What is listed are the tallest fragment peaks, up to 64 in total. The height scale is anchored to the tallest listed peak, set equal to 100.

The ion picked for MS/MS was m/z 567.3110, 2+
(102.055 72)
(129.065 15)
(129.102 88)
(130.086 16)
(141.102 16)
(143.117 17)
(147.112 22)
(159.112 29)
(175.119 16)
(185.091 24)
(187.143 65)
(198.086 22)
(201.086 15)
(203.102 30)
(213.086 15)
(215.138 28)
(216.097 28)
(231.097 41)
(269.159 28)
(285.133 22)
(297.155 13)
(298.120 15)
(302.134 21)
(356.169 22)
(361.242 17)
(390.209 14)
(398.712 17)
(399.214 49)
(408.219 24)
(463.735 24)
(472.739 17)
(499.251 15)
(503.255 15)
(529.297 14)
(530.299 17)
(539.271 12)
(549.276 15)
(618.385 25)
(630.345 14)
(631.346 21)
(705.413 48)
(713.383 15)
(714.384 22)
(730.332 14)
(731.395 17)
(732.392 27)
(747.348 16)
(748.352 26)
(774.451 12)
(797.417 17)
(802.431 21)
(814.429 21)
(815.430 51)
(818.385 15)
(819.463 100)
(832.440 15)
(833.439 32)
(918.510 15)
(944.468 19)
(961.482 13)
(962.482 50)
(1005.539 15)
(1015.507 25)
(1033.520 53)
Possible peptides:
- AGSVNSSGLTIK, probability 99%
Modifications: none
Elemental formula: C47H84N14O18
Monoisotopic mass: 1132.6088 Da
Precursor error: -1.2 ppm
Observed mass: 1132.607 Da
Residues the ladder does not order: A1-G2, S7-L9, T10-I11
Ions assigned:
147.11 → y1 +K
361.24 → y3 +TI
618.39 → y6 +SGL
705.41 → y7 +S
819.46 → y8 +N
918.51 → y9 +V
1005.54 → y10 +S
129.07 → b2 +AG
216.10 → b3 +S
129.10 → y1-H2O
130.09 → y1-NH3
802.43 → y8-NH3
198.09 → b3-H2O
297.16 → b4-H2O

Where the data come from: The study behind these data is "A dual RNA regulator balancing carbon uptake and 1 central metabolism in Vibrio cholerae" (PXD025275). The sample was obtained from Vibrio cholerae O1 biovar El Tor str. N16961. Recorded for this sample: material: cell lysate immunoprecipitate; genotype: wild type with SPA-tagged vcdP over-expression plasmid; treatment: anti-FLAG pull-down; medium: LB; time: mid-log phase. Enzymatic digestion was performed using trypsin. Fragmentation: HCD; instrument: Q Exactive Plus.